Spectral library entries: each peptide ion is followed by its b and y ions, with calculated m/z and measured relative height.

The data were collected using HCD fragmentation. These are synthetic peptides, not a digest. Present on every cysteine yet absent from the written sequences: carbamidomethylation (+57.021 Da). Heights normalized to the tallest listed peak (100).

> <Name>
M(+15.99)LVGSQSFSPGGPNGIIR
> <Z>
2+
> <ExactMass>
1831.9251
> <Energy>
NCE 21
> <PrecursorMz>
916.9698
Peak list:
mz 175.119 abund 11 "y(1)"
mz 261.127 abund 16 "b(2)"
mz 288.203 abund 9 "y(2)"
mz 360.195 abund 30 "b(3)"
mz 417.217 abund 4 "b(4)"
mz 458.309 abund 4 "y(4)"
mz 504.249 abund 7 "b(5)"
mz 632.307 abund 11 "b(6)"
mz 669.404 abund 11 "y(6)"
mz 719.339 abund 10 "b(7)"
mz 726.426 abund 7 "y(7)"
mz 737.376 abund 6 "y(15)++"
mz 783.447 abund 3 "y(8)"
mz 786.910 abund 31 "y(16)++"
mz 866.408 abund 12 "b(8)"
mz 880.500 abund 100 "y(9)"
mz 953.440 abund 30 "b(9)"
mz 967.532 abund 53 "y(10)"
mz 1114.600 abund 19 "y(11)"
mz 1164.535 abund 5 "b(12)"
mz 1201.632 abund 31 "y(12)"
mz 1329.691 abund 9 "y(13)"
mz 1375.631 abund 5 "b(14)"
mz 1416.723 abund 13 "y(14)"
mz 1473.745 abund 39 "y(15)"
mz 1572.813 abund 5 "y(16)"
mz 1658.821 abund 10 "b(17)"

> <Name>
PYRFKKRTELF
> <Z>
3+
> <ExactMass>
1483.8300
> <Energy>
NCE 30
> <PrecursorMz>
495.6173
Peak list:
mz 166.086 abund 69 "y(1)"
mz 279.170 abund 5 "y(2)"
mz 346.698 abund 5 "b(5)++"
mz 397.232 abund 5 "y(6)++"
mz 410.745 abund 3 "b(6)++"
mz 417.224 abund 2 "b(3)"
mz 488.796 abund 3 "b(7)++"
mz 539.319 abund 2 "b(8)++"
mz 603.841 abund 80 "b(9)++"
mz 612.864 abund 8 "y(9)++"
mz 660.383 abund 100 "b(10)++"
mz 665.362 abund 4 "y(5)"
mz 692.388 abund 3 "b(5)"
mz 694.396 abund 32 "y(10)++"
mz 793.457 abund 4 "y(6)"

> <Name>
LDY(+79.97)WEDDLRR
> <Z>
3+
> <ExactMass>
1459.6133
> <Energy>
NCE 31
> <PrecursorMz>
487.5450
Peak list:
mz 175.119 abund 17 "y(1)"
mz 222.656 abund 27 "y(3)++"
mz 229.118 abund 6 "b(2)"
mz 280.169 abund 10 "y(4)++"
mz 331.220 abund 1 "y(2)"
mz 337.683 abund 9 "y(5)++"
mz 402.204 abund 9 "y(6)++"
mz 444.304 abund 8 "y(3)"
mz 472.148 abund 6 "b(3)"
mz 495.244 abund 26 "y(7)++"
mz 559.331 abund 6 "y(4)"
mz 616.758 abund 41 "y(8)++"
mz 674.272 abund 100 "y(9)++"

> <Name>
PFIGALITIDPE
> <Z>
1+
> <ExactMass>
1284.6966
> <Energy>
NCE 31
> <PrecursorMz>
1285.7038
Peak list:
mz 245.128 abund 20 "b(2)"
mz 358.213 abund 25 "b(3)"
mz 415.234 abund 12 "b(4)"
mz 486.271 abund 65 "b(5)"
mz 599.355 abund 100 "b(6)"
mz 712.439 abund 26 "b(7)"
mz 813.487 abund 19 "b(8)"
mz 1041.583 abund 8 "y(10)"

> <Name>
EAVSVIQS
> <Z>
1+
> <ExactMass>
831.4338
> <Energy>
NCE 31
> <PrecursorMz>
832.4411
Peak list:
mz 201.087 abund 57 "b(2)"
mz 234.108 abund 49 "y(2)"
mz 300.155 abund 54 "b(3)"
mz 347.193 abund 46 "y(3)"
mz 387.187 abund 100 "b(4)"
mz 486.256 abund 65 "b(5)"
mz 599.340 abund 24 "b(6)"

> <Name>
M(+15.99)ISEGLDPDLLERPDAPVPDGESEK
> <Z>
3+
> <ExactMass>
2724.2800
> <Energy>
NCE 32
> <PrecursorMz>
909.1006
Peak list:
mz 147.113 abund 8 "y(1)"
mz 261.127 abund 47 "b(2)"
mz 276.155 abund 4 "y(2)"
mz 348.159 abund 23 "b(3)"
mz 363.187 abund 20 "y(3)"
mz 477.201 abund 3 "b(4)"
mz 492.230 abund 3 "y(4)"
mz 534.223 abund 5 "b(5)"
mz 549.251 abund 40 "y(5)"
mz 647.307 abund 1 "b(6)"
mz 664.278 abund 3 "y(6)"
mz 698.839 abund 2 "y(13)++"
mz 761.331 abund 70 "y(7)"
mz 762.334 abund 23 "b(7)"
mz 819.902 abund 3 "y(15)++"
mz 876.444 abund 15 "y(16)++"
mz 933.958 abund 2 "y(17)++"
mz 957.452 abund 9 "y(9)"
mz 982.484 abund 100 "y(18)++"
mz 982.985 abund 100 "b(18)++"
mz 1028.490 abund 21 "y(10)"
mz 1031.512 abund 2 "b(19)++"
mz 1039.997 abund 18 "y(19)++"
mz 1096.540 abund 7 "y(20)++"
mz 1125.050 abund 19 "y(21)++"
mz 1143.516 abund 1 "y(11)"
mz 1189.572 abund 8 "y(22)++"
mz 1233.088 abund 29 "y(23)++"
mz 1240.569 abund 6 "y(12)"
mz 1289.630 abund 1 "y(24)++"
mz 1396.670 abund 4 "y(13)"
mz 1525.713 abund 2 "y(14)"
mz 1638.797 abund 2 "y(15)"
mz 1751.881 abund 2 "y(16)"
mz 1963.961 abund 2 "y(18)"
mz 1964.963 abund 2 "b(18)"

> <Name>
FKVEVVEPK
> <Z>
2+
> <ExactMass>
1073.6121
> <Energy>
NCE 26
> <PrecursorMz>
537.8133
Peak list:
mz 147.113 abund 2 "y(1)"
mz 244.166 abund 39 "y(2)"
mz 276.171 abund 43 "b(2)"
mz 373.208 abund 4 "y(3)"
mz 375.239 abund 14 "b(3)"
mz 464.279 abund 25 "y(8)++"
mz 472.277 abund 5 "y(4)"
mz 504.282 abund 3 "b(4)"
mz 571.345 abund 10 "y(5)"
mz 603.350 abund 4 "b(5)"
mz 700.388 abund 35 "y(6)"
mz 702.419 abund 5 "b(6)"
mz 799.456 abund 100 "y(7)"
mz 831.461 abund 16 "b(7)"
mz 927.551 abund 2 "y(8)"

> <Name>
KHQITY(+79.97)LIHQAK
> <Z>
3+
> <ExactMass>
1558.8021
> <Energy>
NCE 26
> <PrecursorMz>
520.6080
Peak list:
mz 147.113 abund 13 "y(1)"
mz 218.150 abund 2 "y(2)"
mz 266.161 abund 7 "b(2)"
mz 298.679 abund 3 "y(5)++"
mz 304.679 abund 2 "b(5)++"
mz 346.208 abund 9 "y(3)"
mz 426.194 abund 19 "b(6)++"
mz 476.736 abund 7 "y(7)++"
mz 482.736 abund 9 "b(7)++"
mz 483.267 abund 30 "y(4)"
mz 527.260 abund 11 "y(8)++"
mz 583.802 abund 9 "y(9)++"
mz 596.352 abund 13 "y(5)"
mz 607.808 abund 10 "b(9)++"
mz 647.831 abund 18 "y(10)++"
mz 671.837 abund 8 "b(10)++"
mz 707.356 abund 18 "b(11)++"
mz 709.436 abund 9 "y(6)"
mz 716.361 abund 100 "y(11)++"
mz 851.381 abund 2 "b(6)"
mz 952.465 abund 4 "y(7)"
mz 964.465 abund 8 "b(7)"
mz 1053.513 abund 3 "y(8)"
mz 1077.549 abund 3 "b(8)"